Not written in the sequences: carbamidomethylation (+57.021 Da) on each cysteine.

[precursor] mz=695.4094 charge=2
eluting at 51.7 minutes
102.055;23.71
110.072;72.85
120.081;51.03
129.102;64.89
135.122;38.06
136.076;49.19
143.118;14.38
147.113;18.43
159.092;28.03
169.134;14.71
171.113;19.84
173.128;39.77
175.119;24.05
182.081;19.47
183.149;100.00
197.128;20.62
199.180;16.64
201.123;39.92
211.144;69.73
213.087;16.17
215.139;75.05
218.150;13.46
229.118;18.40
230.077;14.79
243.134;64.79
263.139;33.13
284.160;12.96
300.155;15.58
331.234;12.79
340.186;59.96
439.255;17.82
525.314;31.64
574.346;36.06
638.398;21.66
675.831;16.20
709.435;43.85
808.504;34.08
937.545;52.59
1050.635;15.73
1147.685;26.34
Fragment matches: 183.149 internal-PL-CO; 215.139 a(2); 110.072 Imm-H; 211.144 internal-PL; 129.102 y(1)-H2O; 243.134 b(2); 340.186 b(3); 937.545 y(9); 709.435 y(7); 201.123 y(2)-NH3; 574.346 y(11)²⁺; 808.504 y(8); 525.314 y(5); 1147.685 y(11); 102.055 Imm-E; 638.398 y(6); 171.113 internal-VA; 147.113 y(1); 229.118 internal-EV; 439.255 internal-PLEV; 1050.635 y(10); 300.155 internal-EVA; 143.118 internal-VA-CO; 218.150 y(2); 331.234 y(3)
Proposed sequence: IEPLEVALGHLAK
Probability correct: 0.99
Modified residues: none; Elemental formula: C64H108N16O18; Calculated monoisotopic mass: 1388.8028 Da; Backbone bonds with an ion: 10 of 12; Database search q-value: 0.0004; Order not fixed by the main ion series: I1-E2, G9-H10

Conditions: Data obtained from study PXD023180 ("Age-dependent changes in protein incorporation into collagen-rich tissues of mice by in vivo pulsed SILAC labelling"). The specimen is from Mus musculus. The sample: treatment: pulsed SILAC heavy lysine diet. Enzyme used for proteolysis: trypsin. Peptides were fragmented with HCD.